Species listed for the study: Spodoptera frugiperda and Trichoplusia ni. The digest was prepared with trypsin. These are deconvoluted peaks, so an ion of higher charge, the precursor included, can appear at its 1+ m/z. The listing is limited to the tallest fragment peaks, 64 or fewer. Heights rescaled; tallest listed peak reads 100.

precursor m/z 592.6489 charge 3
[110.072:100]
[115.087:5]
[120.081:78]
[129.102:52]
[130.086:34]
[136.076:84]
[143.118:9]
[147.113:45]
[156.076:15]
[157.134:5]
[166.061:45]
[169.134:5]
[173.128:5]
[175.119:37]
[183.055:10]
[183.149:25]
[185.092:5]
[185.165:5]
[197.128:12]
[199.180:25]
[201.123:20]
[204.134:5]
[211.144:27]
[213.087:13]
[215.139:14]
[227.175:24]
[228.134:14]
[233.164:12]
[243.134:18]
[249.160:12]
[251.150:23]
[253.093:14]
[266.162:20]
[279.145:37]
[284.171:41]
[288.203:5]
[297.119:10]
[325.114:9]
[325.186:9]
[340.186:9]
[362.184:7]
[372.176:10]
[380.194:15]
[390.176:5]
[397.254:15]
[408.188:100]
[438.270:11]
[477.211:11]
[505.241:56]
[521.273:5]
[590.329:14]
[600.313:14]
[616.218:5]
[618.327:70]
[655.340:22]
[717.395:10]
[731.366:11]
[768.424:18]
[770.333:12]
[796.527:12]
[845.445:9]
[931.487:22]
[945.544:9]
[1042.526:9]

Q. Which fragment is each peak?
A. [(110.072, "imm. H"), (129.102, "y1-H2O"), (130.086, "y1-NH3"), (136.076, "imm. Y"), (147.113, "y1"), (166.061, "b1"), (183.149, "int(PL-CO)"), (211.144, "int(PL)"), (215.139, "int(LE-CO)"), (228.134, "int(VQ)"), (243.134, "int(LE)"), (251.150, "a2"), (266.162, "y2-H2O"), (279.145, "b2"), (284.171, "y2"), (340.186, "int(LEP)"), (372.176, "int(LEE)"), (380.194, "a3"), (390.176, "b3-H2O"), (397.254, "y3"), (408.188, "b3"), (438.270, "int(PLVQ)"), (505.241, "b4"), (521.273, "y8-H2O²⁺"), (590.329, "a5"), (600.313, "b5-H2O"), (618.327, "b5"), (655.340, "y5"), (717.395, "b6"), (768.424, "y6"), (845.445, "b7"), (931.487, "y7"), (1042.526, "y8-NH3")]

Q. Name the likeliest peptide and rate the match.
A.
* (+27.99)-HLEPLVQYLEELHK (confidence 0.90)

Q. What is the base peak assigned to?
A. m/z 110.072 is labelled imm. H, which refers to the immonium ion of histidine.

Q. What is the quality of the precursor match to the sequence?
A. -0.3 ppm, based on a calculated m/z of 592.6491.